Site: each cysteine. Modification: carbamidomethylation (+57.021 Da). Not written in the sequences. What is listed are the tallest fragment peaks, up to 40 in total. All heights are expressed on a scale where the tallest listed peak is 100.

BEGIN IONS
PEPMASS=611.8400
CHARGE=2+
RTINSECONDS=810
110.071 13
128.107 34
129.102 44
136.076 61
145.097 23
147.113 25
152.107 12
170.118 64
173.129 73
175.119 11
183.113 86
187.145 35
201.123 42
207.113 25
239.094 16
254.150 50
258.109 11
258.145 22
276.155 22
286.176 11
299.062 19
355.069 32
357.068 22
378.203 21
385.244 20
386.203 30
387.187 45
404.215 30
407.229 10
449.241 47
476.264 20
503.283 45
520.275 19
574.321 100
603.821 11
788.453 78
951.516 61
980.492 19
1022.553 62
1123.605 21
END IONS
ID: VTAYK[hydroxyisobutyryl]AVQEK (fairly high)
Modified residues: hydroxyisobutyrylation on K5
Molecular formula: C55H91N13O18
Monoisotopic mass: 1221.6605 Da
Precursor error: +4.0 ppm
Explained intensity: 75%
Cleavages seen: 9 of 9
Protein's organism: Mus musculus
Measured neutral mass: 1221.665 Da
Annotated peaks: 574.321 (y5); 183.113 (b2-H2O); 788.453 (y6); 173.129 (a2); 1022.553 (y8); 951.516 (y7); 136.076 (immonium Y); 254.150 (b3-H2O); 449.241 (int. AYK[hydroxyisobutyryl]); 503.283 (y4); 387.187 (y3-NH3); 129.102 (y1-H2O); 201.123 (b2); 404.215 (y3); 386.203 (y3-H2O); 147.113 (y1); 276.155 (y2); 258.145 (y2-H2O); 1123.605 (y9); 378.203 (int. YK[hydroxyisobutyryl]); 476.264 (y7 2+); 385.244 (int. K[hydroxyisobutyryl]AV); 520.275 (int. AYK[hydroxyisobutyryl]A); 286.176 (int. K[hydroxyisobutyryl]A); 258.109 (int. QE)

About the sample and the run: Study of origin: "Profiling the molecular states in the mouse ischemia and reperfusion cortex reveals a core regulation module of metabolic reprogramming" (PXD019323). This one is from Mus musculus. Protein digestion was performed with trypsin. Note that the data were acquired on Q Exactive Plus with HCD fragmentation.